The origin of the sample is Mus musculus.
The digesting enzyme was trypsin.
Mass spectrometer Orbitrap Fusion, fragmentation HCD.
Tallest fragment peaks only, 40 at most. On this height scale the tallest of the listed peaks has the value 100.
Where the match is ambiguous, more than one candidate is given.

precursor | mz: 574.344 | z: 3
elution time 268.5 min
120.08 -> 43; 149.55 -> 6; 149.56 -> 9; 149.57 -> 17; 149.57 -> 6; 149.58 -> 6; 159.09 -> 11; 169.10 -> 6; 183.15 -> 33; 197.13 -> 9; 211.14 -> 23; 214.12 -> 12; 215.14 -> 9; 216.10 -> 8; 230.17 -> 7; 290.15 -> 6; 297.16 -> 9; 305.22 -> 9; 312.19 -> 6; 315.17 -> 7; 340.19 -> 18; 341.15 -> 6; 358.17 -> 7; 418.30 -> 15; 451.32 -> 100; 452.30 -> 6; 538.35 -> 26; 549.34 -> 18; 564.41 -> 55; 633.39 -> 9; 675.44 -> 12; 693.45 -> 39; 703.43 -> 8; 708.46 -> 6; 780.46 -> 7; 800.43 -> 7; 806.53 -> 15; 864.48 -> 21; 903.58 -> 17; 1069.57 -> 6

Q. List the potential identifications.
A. {"VNTAAFLTPLELK[TMTpro]": "99%"}

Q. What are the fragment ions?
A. 451.32 y1 | 564.41 y2 | 693.45 y3 | 806.53 y4 | 903.58 y5 | 452.30 y5^2+ | 214.12 b2 | 315.17 b3 | 675.44 y3-18 | 297.16 b3-18 | 800.43 b8-18 | 183.15 int PL-28 | 197.13 int LT-18 | 211.14 int PL | 215.14 int LT | 216.10 int NT | 290.15 int AAF | 312.19 int LTP | 340.19 int PLE | 358.17 int NTAA | 120.08 F immonium | 305.22 cleaved tag